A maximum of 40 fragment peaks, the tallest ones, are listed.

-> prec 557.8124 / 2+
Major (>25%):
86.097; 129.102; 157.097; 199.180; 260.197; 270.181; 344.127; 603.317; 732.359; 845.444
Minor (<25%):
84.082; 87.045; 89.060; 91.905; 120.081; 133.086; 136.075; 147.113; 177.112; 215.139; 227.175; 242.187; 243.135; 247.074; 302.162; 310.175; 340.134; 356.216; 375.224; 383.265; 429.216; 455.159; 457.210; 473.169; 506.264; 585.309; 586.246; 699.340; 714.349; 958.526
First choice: [+43.0058]-IILEPMDLK - high, 99%
PTMs: carbamylation on the N-terminus | Precursor error: -0.1 ppm | Explained intensity: 90% | Source protein: Protein polybromo-1 (PBRM1, Q86U86) | Protein's organism: Homo sapiens | Observed mass: 1113.610 Da | Order not shown by the fragments: none
Peak identities: imm K-17 = 84.082 | imm L/I = 86.097 | a_1 = 129.102 | y_1 = 147.113 | b_1 = 157.097 | int. IL-28 = 199.180 | int. LE-28 = 215.139 | int. IL = 227.175 | a_2 = 242.187 | int. LE = 243.135 | int. MD = 247.074 | y_2 = 260.197 | b_2 = 270.181 | y_5(2+) = 302.162 | int. PMD = 344.127 | int. ILE = 356.216 | y_3 = 375.224 | b_3 = 383.265 | int. PMDL = 457.210 | int. EPMD = 473.169 | y_4 = 506.264 | y_5-18 = 585.309 | y_5 = 603.317 | y_6-18 = 714.349 | y_6 = 732.359 | y_7 = 845.444 | y_8 = 958.526

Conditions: The specimen is from Homo sapiens. The sample: strain: U2OS; treatment: hydroxyurea; time: 2 h; extract: His10-SUMO-2 conjugate purification (denaturing). enzyme=trypsin. Ions fragmented via HCD.